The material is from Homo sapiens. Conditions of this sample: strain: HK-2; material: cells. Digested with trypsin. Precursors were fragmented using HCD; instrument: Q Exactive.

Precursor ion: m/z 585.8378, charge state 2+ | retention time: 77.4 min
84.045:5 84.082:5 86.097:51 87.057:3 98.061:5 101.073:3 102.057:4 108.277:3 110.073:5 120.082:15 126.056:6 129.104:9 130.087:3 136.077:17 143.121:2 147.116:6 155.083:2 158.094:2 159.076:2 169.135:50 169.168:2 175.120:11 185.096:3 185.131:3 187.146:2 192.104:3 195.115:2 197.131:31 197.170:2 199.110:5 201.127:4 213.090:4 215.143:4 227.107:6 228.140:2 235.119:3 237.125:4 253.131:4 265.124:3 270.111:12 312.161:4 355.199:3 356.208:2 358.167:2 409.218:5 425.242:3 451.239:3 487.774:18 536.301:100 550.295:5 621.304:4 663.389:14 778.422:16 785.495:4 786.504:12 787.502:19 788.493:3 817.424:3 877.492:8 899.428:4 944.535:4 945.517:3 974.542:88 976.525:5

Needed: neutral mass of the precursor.
1169.661 Da = 2 × (m/z − 1.00728).

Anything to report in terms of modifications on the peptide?
No reportable modification.

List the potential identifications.
VPPVDIVFER (prob. 0.99)

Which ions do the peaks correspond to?
84.045 → immonium E-H2O
86.097 → immonium L/I
102.057 → immonium E
120.082 → immonium F
158.094 → y1-NH3
169.135 → a2
175.120 → y1
195.115 → internal PP
197.131 → b2
312.161 → internal PVD
425.242 → internal PVDI
451.239 → y3
487.774 → y8++
536.301 → y9++
550.295 → y4
663.389 → y5
778.422 → y6
877.492 → y7
974.542 → y8

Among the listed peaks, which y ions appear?
y1, y3, y4, y5, y6, y7, y8 and y9.